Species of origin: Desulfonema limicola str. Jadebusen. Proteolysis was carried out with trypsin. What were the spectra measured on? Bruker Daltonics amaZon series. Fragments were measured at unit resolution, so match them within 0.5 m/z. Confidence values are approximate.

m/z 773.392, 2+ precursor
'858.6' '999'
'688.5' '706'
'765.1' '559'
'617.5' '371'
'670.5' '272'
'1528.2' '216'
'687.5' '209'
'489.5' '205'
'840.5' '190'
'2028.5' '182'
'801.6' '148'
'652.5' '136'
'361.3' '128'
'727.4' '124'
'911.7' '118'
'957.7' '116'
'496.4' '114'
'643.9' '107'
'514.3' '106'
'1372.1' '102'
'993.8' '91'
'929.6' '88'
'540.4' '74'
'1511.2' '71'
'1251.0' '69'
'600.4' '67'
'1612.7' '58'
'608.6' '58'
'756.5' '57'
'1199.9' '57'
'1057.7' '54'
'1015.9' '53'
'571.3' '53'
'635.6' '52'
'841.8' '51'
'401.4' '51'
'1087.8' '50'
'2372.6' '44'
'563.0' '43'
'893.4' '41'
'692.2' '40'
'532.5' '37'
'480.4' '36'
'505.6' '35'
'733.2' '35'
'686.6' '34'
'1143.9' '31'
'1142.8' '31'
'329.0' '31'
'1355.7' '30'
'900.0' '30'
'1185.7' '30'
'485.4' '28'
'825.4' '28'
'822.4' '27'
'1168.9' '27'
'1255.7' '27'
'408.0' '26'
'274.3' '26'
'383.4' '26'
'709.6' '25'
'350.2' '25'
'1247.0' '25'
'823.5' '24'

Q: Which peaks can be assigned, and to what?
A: 274.3: y2 +VR; 361.3: y3 +S; 489.5: y4 +Q; 617.5: y5 +Q; 801.6: y7 +IA; 858.6: y8 +G; 957.7: y9 +V; 1142.8: y12 +GAG; 1199.9: y13 +G; 643.9: y14++ +S; 687.5: y15++ +S; 532.5: b7; 929.6: b12; 1057.7: b13 +Q; 1185.7: b14 +Q; 563.0: y12-H2O++; 1355.7: y15-H2O; 514.3: b7-H2O; 571.3: b8-H2O; 670.5: b9-H2O; 727.4: b10-H2O; 840.5: b11-H2O; 911.7: b12-H2O; 1255.7: b15-NH3; 688.5: y6 or b9

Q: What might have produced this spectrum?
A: TASSGGAGVGIAQQSVR
How sure: very strong